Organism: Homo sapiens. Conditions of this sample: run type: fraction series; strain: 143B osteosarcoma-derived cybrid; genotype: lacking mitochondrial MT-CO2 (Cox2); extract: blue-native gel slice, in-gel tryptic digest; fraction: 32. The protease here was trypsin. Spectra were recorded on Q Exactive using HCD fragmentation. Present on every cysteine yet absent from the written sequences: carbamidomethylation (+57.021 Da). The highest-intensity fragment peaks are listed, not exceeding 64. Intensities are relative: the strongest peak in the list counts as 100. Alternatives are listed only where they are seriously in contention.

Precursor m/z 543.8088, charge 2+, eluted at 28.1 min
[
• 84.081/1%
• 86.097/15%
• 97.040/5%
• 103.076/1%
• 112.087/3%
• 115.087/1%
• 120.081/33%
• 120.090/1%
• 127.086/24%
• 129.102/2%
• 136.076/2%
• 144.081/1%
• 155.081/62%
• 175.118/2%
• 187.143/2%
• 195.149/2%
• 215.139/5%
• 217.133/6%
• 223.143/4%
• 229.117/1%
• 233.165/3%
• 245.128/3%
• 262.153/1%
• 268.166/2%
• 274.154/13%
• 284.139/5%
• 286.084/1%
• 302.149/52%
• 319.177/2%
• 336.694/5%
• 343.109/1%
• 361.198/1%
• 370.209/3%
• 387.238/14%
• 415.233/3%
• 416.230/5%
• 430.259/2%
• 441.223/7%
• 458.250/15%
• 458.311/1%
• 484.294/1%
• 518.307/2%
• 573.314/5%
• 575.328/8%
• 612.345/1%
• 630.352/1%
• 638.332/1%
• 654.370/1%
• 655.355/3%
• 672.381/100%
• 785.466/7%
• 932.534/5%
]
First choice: GPFLPGFRPV - 99%
Mods: none; Chemical formula: C54H79N13O11; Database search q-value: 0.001; From protein: 4-hydroxyphenylpyruvate dioxygenase-like protein (HPDL, Q96IR7); Residues: 140-149; Precursor neutral mass: 1085.603 Da; Order taken from the database: G1-P2, F7-R8, P9-V10
Marked peaks:
215.139,y2
518.307,y4
575.328,y5
672.381,y6
336.694,y6(2+)
785.466,y7
932.534,y8
155.081,b2
302.149,b3
415.233,b4
655.355,y6-17
284.139,b3-18
127.086,a2
274.154,a3
387.238,a4
217.133,int(PF-28)
245.128,int(PF)
268.166,int(LPG)
361.198,int(GFR)
458.250,int(PGFR)
86.097,imm. L/I
112.087,imm. R-17
120.081,imm. F